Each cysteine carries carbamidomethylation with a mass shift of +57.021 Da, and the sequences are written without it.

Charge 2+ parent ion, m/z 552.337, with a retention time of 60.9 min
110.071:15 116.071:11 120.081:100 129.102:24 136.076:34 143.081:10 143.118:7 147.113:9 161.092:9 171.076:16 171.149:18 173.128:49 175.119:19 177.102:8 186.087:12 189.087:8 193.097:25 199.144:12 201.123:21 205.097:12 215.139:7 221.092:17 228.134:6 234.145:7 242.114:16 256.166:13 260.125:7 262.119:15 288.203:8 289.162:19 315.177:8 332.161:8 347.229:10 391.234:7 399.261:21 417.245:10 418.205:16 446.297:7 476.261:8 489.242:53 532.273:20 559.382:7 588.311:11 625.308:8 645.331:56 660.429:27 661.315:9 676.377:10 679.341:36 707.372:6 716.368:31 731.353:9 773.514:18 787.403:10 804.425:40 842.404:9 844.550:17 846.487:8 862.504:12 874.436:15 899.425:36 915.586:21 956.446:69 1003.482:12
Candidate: STAAITLVLSK
Conf.: 99%
Alternative assignments: none
PTMs: none; Elemental formula: C49H90N12O16; Matched intensity: 17%; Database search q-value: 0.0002; Observed mass: 1102.659 Da; Specificity: one end was not made by the enzyme; Order not fixed by the main ion series: S1-T2
Peak annotations:
110.071 15 ?
116.071 11 ?
120.081 100 ?
129.102 24 y1-H2O
136.076 34 ?
143.081 10 ?
143.118 7 ?
147.113 9 y1
161.092 9 a2
171.076 16 b2-H2O
171.149 18 ?
173.128 49 ?
175.119 19 ?
177.102 8 ?
186.087 12 ?
189.087 8 b2
193.097 25 ?
199.144 12 ?
201.123 21 ?
205.097 12 ?
215.139 7 ?
221.092 17 ?
228.134 6 ?
234.145 7 y2
242.114 16 b3-H2O
256.166 13 ?
260.125 7 b3
262.119 15 ?
288.203 8 ?
289.162 19 ?
315.177 8 ?
332.161 8 ?
347.229 10 y3
391.234 7 ?
399.261 21 ?
417.245 10 ?
418.205 16 ?
446.297 7 y4
476.261 8 ?
489.242 53 ?
532.273 20 ?
559.382 7 y5
588.311 11 ?
625.308 8 ?
645.331 56 ?
660.429 27 y6
661.315 9 ?
676.377 10 ?
679.341 36 ?
707.372 6 ?
716.368 31 ?
731.353 9 ?
773.514 18 y7
787.403 10 ?
804.425 40 ?
842.404 9 ?
844.550 17 y8
846.487 8 ?
862.504 12 ?
874.436 15 ?
899.425 36 ?
915.586 21 y9
956.446 69 ?
1003.482 12 ?

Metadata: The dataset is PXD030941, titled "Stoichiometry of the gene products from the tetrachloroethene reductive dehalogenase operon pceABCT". Digestion was done with trypsin. The experiment used Orbitrap Exploris 480 as its mass spectrometer.